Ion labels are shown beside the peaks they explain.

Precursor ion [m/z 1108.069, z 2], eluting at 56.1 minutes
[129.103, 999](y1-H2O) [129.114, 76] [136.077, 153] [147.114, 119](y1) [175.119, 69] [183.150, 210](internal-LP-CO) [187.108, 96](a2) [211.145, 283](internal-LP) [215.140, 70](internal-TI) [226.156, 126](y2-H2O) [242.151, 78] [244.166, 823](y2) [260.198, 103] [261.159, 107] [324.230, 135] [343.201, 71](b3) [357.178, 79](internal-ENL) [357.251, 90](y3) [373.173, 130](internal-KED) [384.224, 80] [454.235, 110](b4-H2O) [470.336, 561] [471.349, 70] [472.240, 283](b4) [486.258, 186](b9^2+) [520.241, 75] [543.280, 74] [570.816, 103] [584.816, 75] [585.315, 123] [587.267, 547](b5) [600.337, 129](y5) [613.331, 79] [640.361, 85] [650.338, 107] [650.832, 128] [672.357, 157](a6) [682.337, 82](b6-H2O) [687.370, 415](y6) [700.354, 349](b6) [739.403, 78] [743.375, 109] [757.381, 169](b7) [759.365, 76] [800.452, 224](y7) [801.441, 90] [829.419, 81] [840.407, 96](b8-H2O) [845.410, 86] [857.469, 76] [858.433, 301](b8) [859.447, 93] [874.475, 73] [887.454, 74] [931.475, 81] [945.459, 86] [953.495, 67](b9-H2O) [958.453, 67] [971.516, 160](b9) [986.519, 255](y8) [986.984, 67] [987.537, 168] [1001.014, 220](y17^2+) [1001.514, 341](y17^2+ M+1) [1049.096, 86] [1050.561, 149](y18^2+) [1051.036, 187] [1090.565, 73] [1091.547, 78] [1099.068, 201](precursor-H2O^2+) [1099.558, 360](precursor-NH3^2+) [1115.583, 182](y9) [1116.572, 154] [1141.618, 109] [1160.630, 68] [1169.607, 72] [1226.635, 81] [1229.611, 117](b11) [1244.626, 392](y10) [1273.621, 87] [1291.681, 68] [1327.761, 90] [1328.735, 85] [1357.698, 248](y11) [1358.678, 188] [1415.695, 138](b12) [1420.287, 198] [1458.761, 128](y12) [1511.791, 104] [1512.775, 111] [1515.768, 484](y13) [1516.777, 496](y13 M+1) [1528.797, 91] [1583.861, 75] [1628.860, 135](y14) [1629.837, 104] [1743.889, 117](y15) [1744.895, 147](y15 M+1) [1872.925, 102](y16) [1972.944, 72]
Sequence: DVKEDIGTIEEWISENLPK (confidence 99%)
Chemical formula: C98H155N23O35
Theoretical neutral mass: 2214.1056 Da
Matched intensity: 65%
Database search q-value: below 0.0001
Precursor neutral mass: 2214.123 Da

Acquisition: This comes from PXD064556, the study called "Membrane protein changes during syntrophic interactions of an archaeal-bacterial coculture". The study's record names Nitratidesulfovibrio vulgaris str. Hildenborough and Methanococcus maripaludis S2. Sample details: treatment: monoculture; material: whole cells; medium: CCMA medium, anaerobic, 37 °C; time: stationary phase. Protein cleavage by trypsin. Acquisition details: instrument Orbitrap Exploris 480, fragmentation HCD.